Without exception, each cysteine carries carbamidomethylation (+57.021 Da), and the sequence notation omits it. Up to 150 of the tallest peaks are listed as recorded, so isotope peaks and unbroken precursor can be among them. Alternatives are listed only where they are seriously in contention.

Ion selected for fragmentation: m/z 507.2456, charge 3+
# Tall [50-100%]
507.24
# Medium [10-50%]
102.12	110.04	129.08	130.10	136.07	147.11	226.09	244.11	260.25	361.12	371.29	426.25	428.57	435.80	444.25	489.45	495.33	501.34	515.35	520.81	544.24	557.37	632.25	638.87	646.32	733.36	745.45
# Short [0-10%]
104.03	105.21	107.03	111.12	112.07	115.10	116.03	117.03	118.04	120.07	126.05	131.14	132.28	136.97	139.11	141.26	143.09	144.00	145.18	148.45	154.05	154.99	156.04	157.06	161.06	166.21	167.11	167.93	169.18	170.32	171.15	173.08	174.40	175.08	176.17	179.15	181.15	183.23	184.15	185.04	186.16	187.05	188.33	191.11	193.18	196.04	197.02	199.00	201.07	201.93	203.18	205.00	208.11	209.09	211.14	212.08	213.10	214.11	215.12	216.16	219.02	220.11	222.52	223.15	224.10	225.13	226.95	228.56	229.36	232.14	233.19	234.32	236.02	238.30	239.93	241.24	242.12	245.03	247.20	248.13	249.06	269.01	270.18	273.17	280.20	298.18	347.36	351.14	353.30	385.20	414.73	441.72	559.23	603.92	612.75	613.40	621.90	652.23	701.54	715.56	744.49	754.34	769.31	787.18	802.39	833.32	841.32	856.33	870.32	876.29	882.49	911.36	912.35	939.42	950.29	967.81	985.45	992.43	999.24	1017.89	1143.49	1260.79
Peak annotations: 147.11 = y1, 260.25 = y2, 347.36 = y3, 444.25 = y4, 515.35 = y5, 646.32 = y6, 733.36 = y7, 870.32 = y8, 435.80 = y8(2+), 985.45 = y9, 557.37 = y10(2+), 638.87 = y11(2+), 244.11 = b2, 787.18 = b6, 129.08 = y1-H2O, 242.12 = y2-H2O, 226.09 = b2-H2O, 632.25 = b5-H2O, 769.31 = b6-H2O, 385.20 = b6-H2O(2+), 856.33 = b7-H2O, 621.90 = b11-H2O(2+), 102.12 = a1, 216.16 = a2, 426.25 = y4-H2O or y11(3+), 501.34 = parent-H2O(3+), 104.03 = M immonium, 110.04 = H immonium, 136.07 = Y immonium
Likeliest peptide: ENYKDHSMAPSLK (confidence 99%)
Elemental formula: C65H102N18O22S
Calculated monoisotopic mass: 1518.7137 Da
Precursor mass error: +0.8 ppm
Explained intensity: 42%
Backbone bonds with an ion: 11 of 12

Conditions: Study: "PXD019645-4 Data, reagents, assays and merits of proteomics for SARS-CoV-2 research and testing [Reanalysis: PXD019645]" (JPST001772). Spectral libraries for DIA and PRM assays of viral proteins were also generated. For digestion, trypsin was used. Instrument: Orbitrap Fusion Lumos. The fragment scans are low resolution (about ±0.5 m/z).